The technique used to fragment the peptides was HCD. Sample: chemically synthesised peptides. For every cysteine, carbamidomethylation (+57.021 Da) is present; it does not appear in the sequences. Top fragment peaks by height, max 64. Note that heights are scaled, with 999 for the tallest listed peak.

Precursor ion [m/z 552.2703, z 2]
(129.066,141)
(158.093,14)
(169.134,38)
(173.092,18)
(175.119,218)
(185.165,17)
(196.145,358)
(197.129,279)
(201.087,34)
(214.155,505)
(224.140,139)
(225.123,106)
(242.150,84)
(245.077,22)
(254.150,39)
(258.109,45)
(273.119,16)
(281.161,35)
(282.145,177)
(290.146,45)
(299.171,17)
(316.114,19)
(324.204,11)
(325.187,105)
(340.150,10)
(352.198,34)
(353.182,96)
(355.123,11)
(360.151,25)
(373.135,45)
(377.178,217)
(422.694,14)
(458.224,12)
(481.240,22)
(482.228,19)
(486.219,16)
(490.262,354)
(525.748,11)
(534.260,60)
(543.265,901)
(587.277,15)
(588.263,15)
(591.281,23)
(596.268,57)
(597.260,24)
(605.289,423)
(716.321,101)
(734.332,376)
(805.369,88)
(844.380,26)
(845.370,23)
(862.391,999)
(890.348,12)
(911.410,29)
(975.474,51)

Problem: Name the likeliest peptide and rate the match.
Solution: QIGAEDLSDR
Estimated probability: 99%

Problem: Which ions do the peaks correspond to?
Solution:
y1	175.119
y2	290.146
y3	377.178
y4	490.262
y5	605.289
y6	734.332
y7	805.369
y8	862.391
y9	975.474
b2	242.150
b3	299.171
y1-NH3	158.093
y2-NH3	273.119
y3-NH3	360.151
y5-H2O	587.277
y5-NH3	588.263
y6-H2O	716.321
y8-H2O	844.380
y8-NH3	845.370
y8-H2O^2+	422.694
b2-H2O	224.140
b2-NH3	225.123
b3-H2O	281.161
b3-NH3	282.145
b4-H2O	352.198
b4-NH3	353.182
b5-H2O	481.240
b5-NH3	482.228
b6-H2O	596.268
b9-H2O	911.410
a2	214.155
precursor-H2O^2+	543.265
internal GA	129.066
internal AE-CO	173.092
internal AE	201.087
internal ED	245.077
internal GAE	258.109
internal AED	316.114
internal GAED	373.135

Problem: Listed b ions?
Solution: b2 and b3.

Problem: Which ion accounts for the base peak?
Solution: m/z 862.391 is due to y8, that is, the last 8 residues (GAEDLSDR), charge 1+.

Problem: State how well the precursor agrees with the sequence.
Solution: The expected m/z is 552.2700, making the error +0.5 ppm.